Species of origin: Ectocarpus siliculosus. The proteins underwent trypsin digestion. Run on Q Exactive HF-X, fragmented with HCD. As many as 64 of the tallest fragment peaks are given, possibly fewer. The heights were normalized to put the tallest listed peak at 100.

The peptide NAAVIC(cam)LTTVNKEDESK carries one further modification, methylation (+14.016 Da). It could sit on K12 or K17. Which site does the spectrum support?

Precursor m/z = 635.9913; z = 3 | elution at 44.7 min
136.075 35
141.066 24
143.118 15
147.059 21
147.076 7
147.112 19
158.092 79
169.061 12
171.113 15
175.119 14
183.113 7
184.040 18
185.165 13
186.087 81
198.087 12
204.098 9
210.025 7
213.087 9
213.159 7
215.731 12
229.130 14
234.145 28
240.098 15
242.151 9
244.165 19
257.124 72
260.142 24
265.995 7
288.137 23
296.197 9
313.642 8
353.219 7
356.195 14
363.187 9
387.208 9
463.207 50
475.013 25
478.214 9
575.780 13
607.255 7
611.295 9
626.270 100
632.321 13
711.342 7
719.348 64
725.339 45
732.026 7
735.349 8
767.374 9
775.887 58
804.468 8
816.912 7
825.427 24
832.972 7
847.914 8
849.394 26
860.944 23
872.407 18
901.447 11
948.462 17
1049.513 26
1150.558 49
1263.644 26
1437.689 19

The modification is on K12: NAAVIC(cam)LTTVNK(me)EDESK. What is seen for y1+ at 147.112, y2+ at 234.145 and y4+ at 478.214 fits K12 and does not fit K17.

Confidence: confident, 99%
Matched peaks:
| m/z | ion |
|---|---|
| 147.112 | y1+ |
| 234.145 | y2+ |
| 363.187 | y3+ |
| 478.214 | y4+ |
| 607.255 | y5+ |
| 1437.689 | y12+ |
| 719.348 | y12++ |
| 775.887 | y13++ |
| 825.427 | y14++ |
| 860.944 | y15++ |
| 186.087 | b2+ |
| 257.124 | b3+ |
| 356.195 | b4+ |
| 767.374 | y13-NH3++ |
| 816.912 | y14-NH3++ |
| 169.061 | b2-NH3+ |
| 240.098 | b3-NH3+ |
| 611.295 | b6-H2O+ |
| 158.092 | a2+ |
| 229.130 | a3+ |
| 143.118 | int. AV-CO |
| 171.113 | int. AV |
| 185.165 | int. VI-CO |
| 213.159 | int. VI |
| 242.151 | int. AAV |
| 387.208 | int. IC(cam)L |